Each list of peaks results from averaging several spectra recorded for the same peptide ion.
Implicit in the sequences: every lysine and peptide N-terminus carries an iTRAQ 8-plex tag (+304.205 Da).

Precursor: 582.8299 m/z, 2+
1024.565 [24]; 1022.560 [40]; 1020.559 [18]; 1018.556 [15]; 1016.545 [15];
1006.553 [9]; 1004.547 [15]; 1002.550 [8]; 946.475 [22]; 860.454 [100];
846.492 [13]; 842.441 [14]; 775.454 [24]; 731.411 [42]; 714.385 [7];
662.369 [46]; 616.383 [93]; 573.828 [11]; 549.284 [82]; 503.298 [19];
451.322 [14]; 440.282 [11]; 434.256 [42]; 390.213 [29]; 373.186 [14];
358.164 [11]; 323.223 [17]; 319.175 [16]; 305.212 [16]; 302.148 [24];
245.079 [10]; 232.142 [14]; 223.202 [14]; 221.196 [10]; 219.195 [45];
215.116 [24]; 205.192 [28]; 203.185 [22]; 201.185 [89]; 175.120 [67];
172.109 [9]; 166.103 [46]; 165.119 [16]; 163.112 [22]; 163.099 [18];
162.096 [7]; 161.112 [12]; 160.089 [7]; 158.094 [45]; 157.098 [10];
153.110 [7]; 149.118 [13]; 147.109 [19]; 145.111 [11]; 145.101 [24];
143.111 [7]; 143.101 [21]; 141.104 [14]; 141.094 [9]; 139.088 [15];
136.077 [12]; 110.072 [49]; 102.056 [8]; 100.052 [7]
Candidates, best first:
  EDLLASGR - 99%
PTMs: only the fixed ones; Elemental formula: C42[13C]7H85N14[15N]O17; Calculated mass: 1163.6453 Da; From protein: 3-hydroxydecanoyl-[acyl-carrier-protein] dehydratase (fabA, P0A6Q3); Organism: Escherichia coli; Order not fixed by the main ion series: none
Interpreted peaks: {"immonium E": 102.056, "y1-NH3": 158.094, "y1": 175.120, "y2-NH3": 215.116, "y2": 232.142, "y3-NH3": 302.148, "whole tag": 305.212, "y3": 319.175, "y4-NH3": 373.186, "y4": 390.213, "b1": 434.256, "y5": 503.298, "b2": 549.284, "prec-H2O++": 573.828, "y6": 616.383, "b3": 662.369, "y7-NH3": 714.385, "y7": 731.411, "b4": 775.454, "b5": 846.492}

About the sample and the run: Sampled organism(s): Escherichia coli. The technique used to fragment the peptides was HCD.